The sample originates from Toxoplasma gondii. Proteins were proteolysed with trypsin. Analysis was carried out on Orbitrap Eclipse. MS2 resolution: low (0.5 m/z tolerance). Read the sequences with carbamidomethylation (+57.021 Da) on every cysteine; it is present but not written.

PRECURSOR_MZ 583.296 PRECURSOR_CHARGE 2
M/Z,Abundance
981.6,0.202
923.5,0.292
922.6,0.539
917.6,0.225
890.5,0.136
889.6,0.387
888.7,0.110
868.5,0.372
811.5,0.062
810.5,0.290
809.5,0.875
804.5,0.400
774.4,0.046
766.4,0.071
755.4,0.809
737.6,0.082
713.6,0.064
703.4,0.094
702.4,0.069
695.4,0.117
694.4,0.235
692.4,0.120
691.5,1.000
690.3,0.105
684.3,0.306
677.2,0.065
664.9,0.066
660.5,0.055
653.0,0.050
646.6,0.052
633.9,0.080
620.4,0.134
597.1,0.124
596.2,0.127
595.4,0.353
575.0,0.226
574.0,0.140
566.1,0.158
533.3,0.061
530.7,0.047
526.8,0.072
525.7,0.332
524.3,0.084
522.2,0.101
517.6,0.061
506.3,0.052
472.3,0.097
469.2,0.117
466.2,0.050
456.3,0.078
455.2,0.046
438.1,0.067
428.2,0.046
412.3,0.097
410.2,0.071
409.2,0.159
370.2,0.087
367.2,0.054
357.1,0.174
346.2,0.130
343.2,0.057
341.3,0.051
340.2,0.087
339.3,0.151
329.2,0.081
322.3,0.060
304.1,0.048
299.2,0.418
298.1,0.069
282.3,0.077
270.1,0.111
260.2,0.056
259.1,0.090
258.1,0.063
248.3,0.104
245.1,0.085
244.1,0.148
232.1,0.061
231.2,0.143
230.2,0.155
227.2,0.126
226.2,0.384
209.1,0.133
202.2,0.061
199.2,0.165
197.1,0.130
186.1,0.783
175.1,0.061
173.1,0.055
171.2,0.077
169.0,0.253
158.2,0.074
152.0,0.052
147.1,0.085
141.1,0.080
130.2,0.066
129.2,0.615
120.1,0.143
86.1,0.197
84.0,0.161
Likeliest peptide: DKLDVADFSR (99%)
PTMs: none | Calculated mass: 1164.5775 Da | Share of listed intensity explained: 29% | Backbone bonds with an ion: 8 of 9 | From protein: non-specific serine/threonine protein kinase (CDPK6, S8EQY1)
Peak annotations:
y1 +R	175.1
y3 +FS	409.2
y4 +D	524.3
y5 +A	595.4
y6 +V	694.4
y7 +D	809.5
y8 +L	922.6
y9²⁺ +K	525.7
b2 +DK	244.1
b4 +LD	472.3
y1-NH3	158.2
y4-H2O	506.3
b2-H2O	226.2
b3-H2O	339.3
b4-NH3	455.2
a3	329.2
immonium L/I	86.1
immonium F	120.1
y5 13C	596.2
y6 13C	695.4
y7 13C	810.5
y8 13C	923.5